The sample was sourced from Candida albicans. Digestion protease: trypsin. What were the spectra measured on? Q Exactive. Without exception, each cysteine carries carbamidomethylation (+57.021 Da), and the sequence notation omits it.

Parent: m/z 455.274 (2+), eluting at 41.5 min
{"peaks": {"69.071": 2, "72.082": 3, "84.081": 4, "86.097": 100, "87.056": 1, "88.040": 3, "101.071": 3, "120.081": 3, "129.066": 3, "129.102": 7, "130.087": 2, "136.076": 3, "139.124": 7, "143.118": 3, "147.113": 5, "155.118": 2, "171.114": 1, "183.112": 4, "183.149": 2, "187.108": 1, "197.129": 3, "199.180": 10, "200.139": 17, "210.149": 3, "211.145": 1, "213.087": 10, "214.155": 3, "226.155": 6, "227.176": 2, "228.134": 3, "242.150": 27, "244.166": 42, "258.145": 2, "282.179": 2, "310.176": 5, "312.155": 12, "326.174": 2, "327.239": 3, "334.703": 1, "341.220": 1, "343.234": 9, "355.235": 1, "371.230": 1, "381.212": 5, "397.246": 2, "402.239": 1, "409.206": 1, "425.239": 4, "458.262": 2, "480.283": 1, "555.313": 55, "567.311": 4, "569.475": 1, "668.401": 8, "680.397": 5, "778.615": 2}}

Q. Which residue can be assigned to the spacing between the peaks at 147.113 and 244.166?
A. Observed difference: 97.053. Matching residue: proline (P). Residue mass: 97.053.

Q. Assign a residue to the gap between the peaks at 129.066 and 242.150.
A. The residue mass of leucine or isoleucine (L/I) is 113.084, which matches the gap of 113.084.

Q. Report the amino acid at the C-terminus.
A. Lysine [K].

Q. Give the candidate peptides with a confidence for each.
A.
1. AGIIPDVPK - 99%

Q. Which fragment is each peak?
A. y1 at 147.113; y2 at 244.166; y3 at 343.234; y4 at 458.262; y5 at 555.313; y6 at 668.401; y6(2+) at 334.703; b2 at 129.066; b3 at 242.150; b4 at 355.235; b6 at 567.311; y1-18 at 129.102; y1-17 at 130.087; y2-18 at 226.155; a2 at 101.071; a3 at 214.155; a4 at 327.239; internal GI-28 at 143.118; internal GI at 171.114; internal IP-28 at 183.149; internal VP at 197.129; internal II-28 at 199.180; internal IP at 211.145; internal PD at 213.087; internal II at 227.176; internal PDV at 312.155; internal IPD at 326.174; internal PDVP at 409.206; internal IPDV at 425.239; Imm-V at 72.082; Imm-K-17 at 84.081; Imm-L/I at 86.097; Imm-D at 88.040

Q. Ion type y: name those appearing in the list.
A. y1, y2, y3, y4, y5 and y6.

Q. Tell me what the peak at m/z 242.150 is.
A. The ion b3 accounts for m/z 242.150: the first 3 residues (AGI), charge 1+.